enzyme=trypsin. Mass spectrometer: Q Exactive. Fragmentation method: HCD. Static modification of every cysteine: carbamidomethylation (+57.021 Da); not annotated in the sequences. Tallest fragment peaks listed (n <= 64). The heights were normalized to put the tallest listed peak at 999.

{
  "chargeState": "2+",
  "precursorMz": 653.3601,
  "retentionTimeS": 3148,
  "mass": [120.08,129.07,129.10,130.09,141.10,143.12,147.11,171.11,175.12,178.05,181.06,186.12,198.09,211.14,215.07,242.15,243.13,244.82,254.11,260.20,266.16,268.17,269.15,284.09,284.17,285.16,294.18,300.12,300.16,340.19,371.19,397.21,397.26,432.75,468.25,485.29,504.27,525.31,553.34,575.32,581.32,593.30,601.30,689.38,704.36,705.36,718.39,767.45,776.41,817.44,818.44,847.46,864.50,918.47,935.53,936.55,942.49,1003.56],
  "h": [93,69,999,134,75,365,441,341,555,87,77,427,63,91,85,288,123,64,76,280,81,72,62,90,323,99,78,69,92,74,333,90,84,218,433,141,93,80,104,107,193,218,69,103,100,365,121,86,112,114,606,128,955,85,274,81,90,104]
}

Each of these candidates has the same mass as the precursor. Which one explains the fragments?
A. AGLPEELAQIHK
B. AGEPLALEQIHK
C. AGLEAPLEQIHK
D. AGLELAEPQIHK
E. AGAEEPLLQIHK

C. Tally of matched b and y ions: 7 for A, 7 for B, 11 for C, 8 for D and 5 for E.

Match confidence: 99%
Labelled peaks:
- 129.07: b2
- 129.10: y1-18
- 130.09: y1-17
- 147.11: y1
- 242.15: b3
- 266.16: y2-18
- 284.17: y2
- 300.16: GLE internal
- 340.19: PLE internal
- 371.19: b4
- 397.26: y3
- 432.75: y7^2
- 468.25: PLEQ internal
- 525.31: y4
- 718.39: PLEQIH internal
- 767.45: y6
- 847.46: y7-17
- 864.50: y7
- 935.53: y8